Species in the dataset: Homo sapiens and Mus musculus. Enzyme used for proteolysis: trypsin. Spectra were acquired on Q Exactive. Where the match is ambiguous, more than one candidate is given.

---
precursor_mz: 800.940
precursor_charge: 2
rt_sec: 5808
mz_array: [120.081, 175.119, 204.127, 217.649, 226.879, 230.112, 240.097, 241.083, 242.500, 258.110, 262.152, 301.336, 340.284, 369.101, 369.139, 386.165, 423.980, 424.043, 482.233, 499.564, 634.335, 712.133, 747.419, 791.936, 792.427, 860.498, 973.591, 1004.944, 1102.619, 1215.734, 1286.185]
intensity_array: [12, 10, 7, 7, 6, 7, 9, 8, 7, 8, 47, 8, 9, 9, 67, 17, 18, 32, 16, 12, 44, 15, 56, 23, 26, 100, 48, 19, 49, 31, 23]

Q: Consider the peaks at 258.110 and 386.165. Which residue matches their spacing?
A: Gap: 128.055 | Match: glutamine (Q) | Residue mass: 128.059

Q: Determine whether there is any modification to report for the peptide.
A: No, there is none to report.

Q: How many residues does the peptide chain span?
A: It has 13 residues.

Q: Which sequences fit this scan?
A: QEQLELLITNLMR, probability 99%

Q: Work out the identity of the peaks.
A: 175.12 is y1 | 634.34 is y5 | 747.42 is y6 | 860.50 is y7 | 973.59 is y8 | 1102.62 is y9 | 1215.73 is y10 | 258.11 is b2 | 386.17 is b3 | 240.10 is b2-H2O | 241.08 is b2-NH3 | 369.14 is b3-NH3 | 482.23 is b4-NH3 | 230.11 is a2 | 791.94 is prec-H2O 2+ | 792.43 is prec-NH3 2+

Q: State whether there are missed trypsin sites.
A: No missed cleavages.